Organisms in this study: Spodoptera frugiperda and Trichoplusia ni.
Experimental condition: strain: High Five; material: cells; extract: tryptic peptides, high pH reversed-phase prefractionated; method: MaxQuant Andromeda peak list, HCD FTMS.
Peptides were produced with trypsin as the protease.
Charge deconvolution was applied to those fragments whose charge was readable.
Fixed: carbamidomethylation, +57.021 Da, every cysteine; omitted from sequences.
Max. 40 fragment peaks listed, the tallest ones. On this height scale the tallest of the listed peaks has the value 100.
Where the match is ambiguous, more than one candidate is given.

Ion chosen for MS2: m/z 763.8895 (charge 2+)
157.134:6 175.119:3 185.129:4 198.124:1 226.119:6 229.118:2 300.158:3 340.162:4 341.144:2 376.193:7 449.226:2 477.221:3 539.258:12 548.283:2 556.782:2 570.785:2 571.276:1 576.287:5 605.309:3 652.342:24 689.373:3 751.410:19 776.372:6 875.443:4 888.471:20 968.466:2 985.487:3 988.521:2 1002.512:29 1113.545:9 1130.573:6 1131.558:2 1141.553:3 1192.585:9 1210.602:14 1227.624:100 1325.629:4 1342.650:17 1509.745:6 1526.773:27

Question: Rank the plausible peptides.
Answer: {"ALDPQNHVLYSNR": "confident"}

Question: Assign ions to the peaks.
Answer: 157.13 [a2], 175.12 [y1], 185.13 [b2], 198.12 [PQ-CO internal], 226.12 [PQ internal], 229.12 [LD internal], 300.16 [b3], 340.16 [PQN internal], 341.14 [DPQ internal], 376.19 [y3], 477.22 [PQNH internal], 539.26 [y4], 556.78 [y9-H2O 2+], 576.29 [PQNHV internal], 605.31 [y10-H2O 2+], 652.34 [y5], 689.37 [PQNHVL internal], 751.41 [y6], 776.37 [b7], 875.44 [b8], 888.47 [y7], 985.49 [y8-NH3], 988.52 [b9], 1002.51 [y8], 1113.55 [y9-NH3], 1130.57 [y9], 1210.60 [y10-NH3], 1227.62 [y10], 1325.63 [y11-NH3], 1342.65 [y11], 1526.77 [p]

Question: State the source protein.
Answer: Stress-induced-phosphoprotein 1 (LOC113497453, A0A7E5VWU5, Trichoplusia ni), residues 32 to 44.